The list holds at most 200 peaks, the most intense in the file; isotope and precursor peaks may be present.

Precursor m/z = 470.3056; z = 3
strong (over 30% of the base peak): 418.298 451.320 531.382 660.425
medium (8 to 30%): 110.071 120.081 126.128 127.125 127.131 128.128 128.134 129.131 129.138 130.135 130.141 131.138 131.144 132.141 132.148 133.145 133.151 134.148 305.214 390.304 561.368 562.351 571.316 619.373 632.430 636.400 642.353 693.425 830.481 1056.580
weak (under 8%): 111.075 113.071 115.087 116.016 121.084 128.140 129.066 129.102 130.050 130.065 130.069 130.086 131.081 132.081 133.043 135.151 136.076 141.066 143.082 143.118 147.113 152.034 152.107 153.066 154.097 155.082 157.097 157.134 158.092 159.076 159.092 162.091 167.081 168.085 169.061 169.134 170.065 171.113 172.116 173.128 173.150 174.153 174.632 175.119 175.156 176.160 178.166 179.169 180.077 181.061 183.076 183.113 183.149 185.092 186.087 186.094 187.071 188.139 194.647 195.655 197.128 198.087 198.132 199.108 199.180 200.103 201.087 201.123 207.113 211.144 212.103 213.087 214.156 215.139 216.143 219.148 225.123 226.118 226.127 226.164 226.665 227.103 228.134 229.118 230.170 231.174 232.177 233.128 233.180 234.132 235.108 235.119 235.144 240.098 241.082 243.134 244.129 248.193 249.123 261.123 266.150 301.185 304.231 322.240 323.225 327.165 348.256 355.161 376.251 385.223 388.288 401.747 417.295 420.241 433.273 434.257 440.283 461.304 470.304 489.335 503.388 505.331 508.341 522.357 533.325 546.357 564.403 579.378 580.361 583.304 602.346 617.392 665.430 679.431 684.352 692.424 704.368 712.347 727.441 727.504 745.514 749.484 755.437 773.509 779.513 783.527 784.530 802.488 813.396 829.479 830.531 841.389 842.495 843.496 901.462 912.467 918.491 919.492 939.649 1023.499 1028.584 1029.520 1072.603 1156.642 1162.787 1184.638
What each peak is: 451.320 [y1 +K[TMTpro]] | 226.164 [y1(2+)] | 579.378 [y2 +Q] | 636.400 [y3 +G] | 749.484 [y4 +L] | 418.298 [b1 +[TMTpro]-L] | 531.382 [b2 +L] | 660.425 [b3 +E] | 773.509 [b4 +L] | 830.531 [b5 +G] | 561.368 [y2-H2O] | 562.351 [y2-NH3] | 619.373 [y3-NH3] | 390.304 [a1] | 503.388 [a2] | 632.430 [a3] | 745.514 [a4] | 470.304 [precursor(3+)] | 143.118 [int LG-CO] | 158.092 [int GQ-CO] | 171.113 [int LG] | 186.087 [int GQ] | 215.139 [int LE-CO] | 225.123 [int LE-H2O] | 243.134 [int LE] | 305.214 [intact tag] | 126.128 [tag reporter] | 127.125 [tag reporter] | 127.131 [tag reporter] | 128.128 [tag reporter] | 128.134 [tag reporter] | 128.140 [tag reporter] | 129.131 [tag reporter] | 129.138 [tag reporter] | 130.135 [tag reporter] | 130.141 [tag reporter] | 131.138 [tag reporter] | 131.144 [tag reporter] | 132.141 [tag reporter] | 132.148 [tag reporter] | 133.145 [tag reporter] | 133.151 [tag reporter] | 134.148 [tag reporter] | 135.151 [tag reporter] | 172.116 [int LG iso1] | 216.143 [int LE-CO iso1] | 226.127 [int LE-H2O iso1] | 226.665 [y1(2+) iso1]
Top candidate: [TMTpro]-LLELGQK[TMTpro] [0.50] or [TMTpro]-LLEIGQK[TMTpro] [0.50]

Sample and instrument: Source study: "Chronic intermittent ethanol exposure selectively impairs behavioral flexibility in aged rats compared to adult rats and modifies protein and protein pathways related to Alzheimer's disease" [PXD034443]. Organism: Rattus norvegicus. Sample conditions: material: hippocampus; time: young adult (8 weeks old at start); tmt mix: ethanol gavage and water gavage rats; fraction: 14. The digesting enzyme was trypsin. Mass spectrometer used: Q Exactive HF.